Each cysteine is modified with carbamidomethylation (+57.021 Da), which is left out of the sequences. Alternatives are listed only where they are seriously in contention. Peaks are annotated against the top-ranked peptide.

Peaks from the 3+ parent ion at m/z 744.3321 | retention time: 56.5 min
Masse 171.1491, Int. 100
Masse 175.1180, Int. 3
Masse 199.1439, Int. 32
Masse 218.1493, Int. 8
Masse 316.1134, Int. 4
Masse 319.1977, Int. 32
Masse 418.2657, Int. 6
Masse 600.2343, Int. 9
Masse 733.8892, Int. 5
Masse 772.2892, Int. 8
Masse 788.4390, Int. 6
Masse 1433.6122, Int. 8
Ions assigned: y2 +AK at 218.1493; y3 +T at 319.1977; y4 +V at 418.2657; y14 at 1433.6122; b2 +VV at 199.1439; a2 at 171.1491; int AED at 316.1134
Assignment: VVAEDFHGDQDDDGGQQVTAK, 90%
Calculated mass: 2229.9774 Da; Precursor error: -1.3 ppm; Explained intensity: 86%; Backbone bonds with an ion: 5 of 20; Residues the ladder does not order: A3-H7, G8-Q17, A20-K21

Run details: Sample origin: Glycine max. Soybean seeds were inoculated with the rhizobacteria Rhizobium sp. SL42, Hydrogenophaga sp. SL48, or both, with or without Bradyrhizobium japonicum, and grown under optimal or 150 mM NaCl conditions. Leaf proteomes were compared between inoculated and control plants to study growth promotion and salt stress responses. Experimental condition: material: leaf; setting: growth chamber, vermiculite; time: 28 days after planting. Proteins were proteolysed with trypsin. Measurements were performed with Q Exactive HF as the instrument.